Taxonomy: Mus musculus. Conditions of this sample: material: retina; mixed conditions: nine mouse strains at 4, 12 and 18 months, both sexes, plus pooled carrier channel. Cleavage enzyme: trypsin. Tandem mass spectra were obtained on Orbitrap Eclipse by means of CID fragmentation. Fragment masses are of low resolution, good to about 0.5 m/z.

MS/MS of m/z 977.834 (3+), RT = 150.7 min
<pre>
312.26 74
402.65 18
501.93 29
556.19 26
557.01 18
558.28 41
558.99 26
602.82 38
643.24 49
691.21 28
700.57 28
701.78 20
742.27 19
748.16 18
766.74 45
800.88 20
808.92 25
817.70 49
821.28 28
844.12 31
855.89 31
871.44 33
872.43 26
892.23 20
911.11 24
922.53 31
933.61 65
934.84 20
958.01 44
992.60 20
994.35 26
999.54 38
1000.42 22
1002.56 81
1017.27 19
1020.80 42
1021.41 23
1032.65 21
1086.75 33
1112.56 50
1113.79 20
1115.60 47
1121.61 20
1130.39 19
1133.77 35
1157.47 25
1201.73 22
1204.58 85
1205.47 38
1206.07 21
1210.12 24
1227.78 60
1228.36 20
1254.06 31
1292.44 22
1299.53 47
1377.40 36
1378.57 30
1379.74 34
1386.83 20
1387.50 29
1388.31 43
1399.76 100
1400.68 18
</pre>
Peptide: [TMTpro]-TAVDLESLASQLTADLQEVSEDHR (confident, 99%)
Modified residues: a TMTpro tag on the N-terminus
Formula: C117[13C]7H204N32[15N]2O47
Calculated monoisotopic mass: 2930.4794 Da
Explained intensity: 37%
Bonds covered: 13 of 23
Protein: Retinol-binding protein 3 (Rbp3, P49194)
Species: Mus musculus
Observed mass: 2930.480 Da
Order not fixed by the main ion series: T1-A2, V3-E6, S7-L8, A9-S10, Q11-L12, E18-V19, E21-D22, H23-R24
Fragment annotation: y(2) (312.26), y(4) (556.19), y(5) (643.24), y(12)²⁺ (700.57), y(13)-H2O²⁺ or y(20)³⁺ (748.16), b(13)²⁺ (817.70), y(14)²⁺ (821.28), b(14)-H2O²⁺ (844.12), y(7) (871.44), b(6) (933.61), a(7) (992.60), y(8) (999.54), y(8) iso1 (1000.42), b(18)-H2O²⁺ (1086.75), y(9) (1112.56), b(8) (1133.77), y(10) (1227.78), y(22)²⁺ (1228.36), y(12) (1399.76), y(12) iso1 (1400.68)